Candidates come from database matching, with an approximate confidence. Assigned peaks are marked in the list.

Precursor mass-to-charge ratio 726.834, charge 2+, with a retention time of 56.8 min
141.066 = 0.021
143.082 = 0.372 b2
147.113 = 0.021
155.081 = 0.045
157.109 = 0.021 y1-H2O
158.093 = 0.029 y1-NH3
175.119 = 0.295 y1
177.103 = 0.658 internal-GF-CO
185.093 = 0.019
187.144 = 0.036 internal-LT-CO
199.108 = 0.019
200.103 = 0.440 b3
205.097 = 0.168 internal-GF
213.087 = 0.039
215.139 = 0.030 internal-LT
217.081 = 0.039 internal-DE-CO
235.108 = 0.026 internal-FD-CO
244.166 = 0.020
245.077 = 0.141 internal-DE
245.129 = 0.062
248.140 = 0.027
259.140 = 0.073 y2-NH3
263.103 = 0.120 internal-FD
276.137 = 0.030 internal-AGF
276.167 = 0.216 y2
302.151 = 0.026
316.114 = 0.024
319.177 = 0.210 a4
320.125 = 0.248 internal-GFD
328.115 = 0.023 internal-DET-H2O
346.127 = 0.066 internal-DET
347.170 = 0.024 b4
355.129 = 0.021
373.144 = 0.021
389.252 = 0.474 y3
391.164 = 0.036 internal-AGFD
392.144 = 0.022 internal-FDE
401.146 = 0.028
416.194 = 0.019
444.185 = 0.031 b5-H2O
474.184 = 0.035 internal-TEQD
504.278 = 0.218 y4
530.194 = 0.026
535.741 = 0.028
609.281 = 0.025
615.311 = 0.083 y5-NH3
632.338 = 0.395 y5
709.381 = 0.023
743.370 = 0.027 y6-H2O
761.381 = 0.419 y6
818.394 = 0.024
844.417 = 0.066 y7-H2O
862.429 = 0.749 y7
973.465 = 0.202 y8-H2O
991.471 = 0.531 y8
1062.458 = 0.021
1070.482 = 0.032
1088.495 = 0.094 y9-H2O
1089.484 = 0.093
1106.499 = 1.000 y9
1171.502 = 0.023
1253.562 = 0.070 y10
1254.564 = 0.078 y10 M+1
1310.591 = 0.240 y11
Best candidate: AAGFDETEQDLTR (very strong)
Chemical formula: C60H93N17O25 | Calculated monoisotopic mass: 1451.6529 Da | Explained intensity: 92% | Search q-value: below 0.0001 | Protein's organism: Equus caballus

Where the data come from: Material from Equus caballus was analysed. Digested with trypsin. Tandem mass spectra were obtained by HCD.